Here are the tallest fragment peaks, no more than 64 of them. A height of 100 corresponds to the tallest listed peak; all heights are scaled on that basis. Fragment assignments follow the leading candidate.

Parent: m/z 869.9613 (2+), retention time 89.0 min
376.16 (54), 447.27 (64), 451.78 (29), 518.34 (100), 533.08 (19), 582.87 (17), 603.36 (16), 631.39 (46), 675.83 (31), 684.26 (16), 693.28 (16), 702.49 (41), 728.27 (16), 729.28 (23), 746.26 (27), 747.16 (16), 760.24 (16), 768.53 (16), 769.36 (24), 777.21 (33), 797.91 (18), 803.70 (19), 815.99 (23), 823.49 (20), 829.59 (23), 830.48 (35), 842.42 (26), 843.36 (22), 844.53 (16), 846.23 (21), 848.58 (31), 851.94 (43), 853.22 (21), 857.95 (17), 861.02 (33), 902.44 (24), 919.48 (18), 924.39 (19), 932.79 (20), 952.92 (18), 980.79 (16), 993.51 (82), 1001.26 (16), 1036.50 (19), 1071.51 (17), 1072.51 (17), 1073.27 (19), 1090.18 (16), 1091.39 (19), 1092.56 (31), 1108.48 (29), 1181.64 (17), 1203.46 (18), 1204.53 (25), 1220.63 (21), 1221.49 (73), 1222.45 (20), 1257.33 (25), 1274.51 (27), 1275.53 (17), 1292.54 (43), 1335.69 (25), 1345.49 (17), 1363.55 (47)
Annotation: 518.34 y3; 993.51 y7; 1221.49 b11; 447.27 y2; 376.16 y1; 1363.55 b13; 631.39 y4; 1292.54 b12; 702.49 y5; 830.48 y6; 861.02 parent-H2O++; 1092.56 y8; 1108.48 b10; 1274.51 b12-H2O; 746.26 b7; 1204.53 b11-NH3; 1335.69 y10; 769.36 y12++; 729.28 b7-NH3; 1220.63 y9; 1222.45 b11 isotope; 1091.39 b10-NH3; 1203.46 b11-H2O; 1345.49 b13-H2O; 728.27 b7-H2O; 747.16 b7 isotope
Candidate peptides:
  NSTTDQVYQAIAAK(+229.16) (99%)
PTMs: a TMT 6/10/11-plex tag on K14
Chemical formula: C72[13C]4H124N19[15N]O26
Error: -1.1 ppm
Cleavages seen: 11 of 13
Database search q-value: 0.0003
Protein match: Sorting nexin-27 (SNX27, Q96L92)
Residues: 294-307
Species: Homo sapiens

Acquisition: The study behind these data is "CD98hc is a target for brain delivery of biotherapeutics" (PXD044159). The origin of the sample is Homo sapiens. The digesting enzyme was trypsin. Mass spectrometer Orbitrap Fusion, fragmentation CID. MS2 resolution: low (0.5 m/z tolerance).